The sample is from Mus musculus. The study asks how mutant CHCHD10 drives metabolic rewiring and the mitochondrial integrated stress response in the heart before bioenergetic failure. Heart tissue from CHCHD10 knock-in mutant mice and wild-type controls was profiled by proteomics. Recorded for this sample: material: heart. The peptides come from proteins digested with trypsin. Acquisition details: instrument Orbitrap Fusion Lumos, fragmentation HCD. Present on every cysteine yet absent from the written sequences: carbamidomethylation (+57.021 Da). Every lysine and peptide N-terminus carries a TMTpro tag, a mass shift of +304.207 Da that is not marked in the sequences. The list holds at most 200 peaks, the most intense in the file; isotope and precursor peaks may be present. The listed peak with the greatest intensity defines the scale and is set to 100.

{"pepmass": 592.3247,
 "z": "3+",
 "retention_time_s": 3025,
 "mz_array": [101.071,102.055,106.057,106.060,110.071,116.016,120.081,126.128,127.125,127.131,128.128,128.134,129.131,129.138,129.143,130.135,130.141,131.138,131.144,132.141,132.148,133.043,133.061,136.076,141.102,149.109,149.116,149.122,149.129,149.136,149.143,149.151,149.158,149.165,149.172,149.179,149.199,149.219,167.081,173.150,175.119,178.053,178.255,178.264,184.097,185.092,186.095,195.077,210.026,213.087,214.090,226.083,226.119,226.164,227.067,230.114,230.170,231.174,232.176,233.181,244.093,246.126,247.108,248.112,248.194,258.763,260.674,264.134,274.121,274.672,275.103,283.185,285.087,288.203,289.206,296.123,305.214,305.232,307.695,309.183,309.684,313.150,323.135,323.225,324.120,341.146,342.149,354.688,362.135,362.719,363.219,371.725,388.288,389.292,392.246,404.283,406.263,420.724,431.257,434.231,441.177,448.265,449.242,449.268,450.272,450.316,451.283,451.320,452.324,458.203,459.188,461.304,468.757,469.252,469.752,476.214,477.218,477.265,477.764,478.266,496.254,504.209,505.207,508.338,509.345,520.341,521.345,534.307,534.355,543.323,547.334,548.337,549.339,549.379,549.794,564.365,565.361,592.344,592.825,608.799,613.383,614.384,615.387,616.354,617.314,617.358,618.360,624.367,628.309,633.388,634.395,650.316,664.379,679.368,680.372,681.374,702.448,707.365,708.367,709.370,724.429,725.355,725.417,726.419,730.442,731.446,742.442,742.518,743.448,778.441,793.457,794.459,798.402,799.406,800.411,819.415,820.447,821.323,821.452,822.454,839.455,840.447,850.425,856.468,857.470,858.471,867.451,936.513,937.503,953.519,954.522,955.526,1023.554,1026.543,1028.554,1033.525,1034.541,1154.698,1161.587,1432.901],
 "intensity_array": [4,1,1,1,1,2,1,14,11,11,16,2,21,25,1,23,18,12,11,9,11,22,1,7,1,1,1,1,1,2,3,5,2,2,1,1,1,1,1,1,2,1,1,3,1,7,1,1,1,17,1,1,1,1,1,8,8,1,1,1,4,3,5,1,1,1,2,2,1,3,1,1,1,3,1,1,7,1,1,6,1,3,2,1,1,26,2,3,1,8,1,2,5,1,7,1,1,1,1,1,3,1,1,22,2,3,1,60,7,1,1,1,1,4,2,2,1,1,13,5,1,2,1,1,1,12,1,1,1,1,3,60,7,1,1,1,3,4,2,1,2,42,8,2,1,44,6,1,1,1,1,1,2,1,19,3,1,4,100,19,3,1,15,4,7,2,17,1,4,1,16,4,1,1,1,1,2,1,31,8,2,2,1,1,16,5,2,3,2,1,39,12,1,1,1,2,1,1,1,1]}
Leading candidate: SGVCIPDQYK
Match probability: 99%
Lower-ranked matches: -
PTMs: only the fixed ones | Precursor mass error: -3.3 ppm | Explained intensity: 78% | Cleavages seen: 9 of 9 | Precursor neutral mass: 1773.952 Da | Residues whose order the peaks leave open: none
Labelled peaks: 451.32 [y1] | 226.16 [y1²⁺] | 614.38 [y2] | 307.70 [y2²⁺] | 742.44 [y3] | 371.73 [y3²⁺] | 857.47 [y4] | 954.52 [y5] | 477.76 [y5²⁺] | 534.31 [y6²⁺] | 392.25 [b1] | 449.27 [b2] | 548.34 [b3] | 708.37 [b4] | 821.45 [b5] | 1033.53 [b7] | 1161.59 [b8] | 724.43 [y3-H2O] | 725.42 [y3-NH3] | 839.46 [y4-H2O] | 840.45 [y4-NH3] | 420.72 [y4-NH3²⁺] | 936.51 [y5-H2O] | 937.50 [y5-NH3] | 468.76 [y5-H2O²⁺] | 469.25 [y5-NH3²⁺] | 431.26 [b2-H2O] | 520.34 [a3] | 680.37 [a4] | 793.46 [a5] | 185.09 [PD-CO internal] | 213.09 [PD internal] | 244.09 [DQ internal] | 246.13 [CI-CO internal] | 274.12 [CI internal] | 341.15 [PDQ internal] | 504.21 [PDQY internal] | 101.07 [immonium Q] | 133.04 [immonium C(cam)] | 136.08 [immonium Y] | 305.21 [intact tag] | 126.13 [reporter] | 127.13 [reporter] | 127.13 [reporter] | 128.13 [reporter] | 128.13 [reporter] | 129.13 [reporter] | 129.14 [reporter] | 129.14 [reporter] | 130.14 [reporter] | 130.14 [reporter] | 131.14 [reporter] | 131.14 [reporter] | 132.14 [reporter] | 132.15 [reporter] | 186.10 [PD-CO internal iso1] | 214.09 [PD internal iso1] | 342.15 [PDQ internal iso1] | 450.27 [b2 iso1] | 452.32 [y1 iso1] | 469.75 [y5-NH3²⁺ iso1] | 478.27 [y5²⁺ iso1] | 521.35 [a3 iso1] | 549.34 [b3 iso1] | 615.39 [y2 iso1] | 681.37 [a4 iso1] | 709.37 [b4 iso1] | 726.42 [y3-NH3 iso1] | 743.45 [y3 iso1] | 794.46 [a5 iso1] | 822.45 [b5 iso1] | 858.47 [y4 iso1] | 955.53 [y5 iso1]